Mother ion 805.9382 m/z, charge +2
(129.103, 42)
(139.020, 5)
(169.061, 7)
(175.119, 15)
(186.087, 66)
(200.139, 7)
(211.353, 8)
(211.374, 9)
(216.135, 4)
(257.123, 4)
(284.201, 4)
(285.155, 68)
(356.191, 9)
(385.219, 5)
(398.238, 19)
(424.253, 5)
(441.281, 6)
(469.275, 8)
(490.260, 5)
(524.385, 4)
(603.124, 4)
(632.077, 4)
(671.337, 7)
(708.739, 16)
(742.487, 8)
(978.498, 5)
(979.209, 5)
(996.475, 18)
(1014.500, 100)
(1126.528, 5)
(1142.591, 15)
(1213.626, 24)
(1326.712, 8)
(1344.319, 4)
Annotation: 385.219 [y3 +HTK], 1014.500 [y9], 1142.591 [y10 +K], 1213.626 [y11 +A], 1326.712 [y12 +L], 186.087 [b2 +GQ], 285.155 [b3 +V], 398.238 [b4 +L], 469.275 [b5 +A], 129.103 [y1-H2O], 996.475 [y9-H2O], 169.061 [b2-NH3], 441.281 [a5], 200.139 [int AK]
Top candidate: GQVLAKPGTLTC[+57.0215]HTK (90%)
Modified residues: carbamidomethylation on C12; Chemical formula: C69H119N21O21S; Calculated mass: 1609.8610 Da; Mass error: +0.5 ppm; Intensity explained: 75%; Bond coverage: 6 of 14; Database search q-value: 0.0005; Precursor neutral mass: 1609.862 Da; Stretches of unproven order: G1-Q2, P7-C12, H13-K15

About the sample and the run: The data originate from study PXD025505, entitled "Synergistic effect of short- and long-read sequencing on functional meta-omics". The sample: organism: human gut metagenome; material: feces; clinical group: healthy; extract: protein fraction from sequential DNA/RNA/protein extraction, in-gel tryptic digest. The proteins were cleaved with trypsin. Tandem mass spectra were obtained on Q Exactive HF.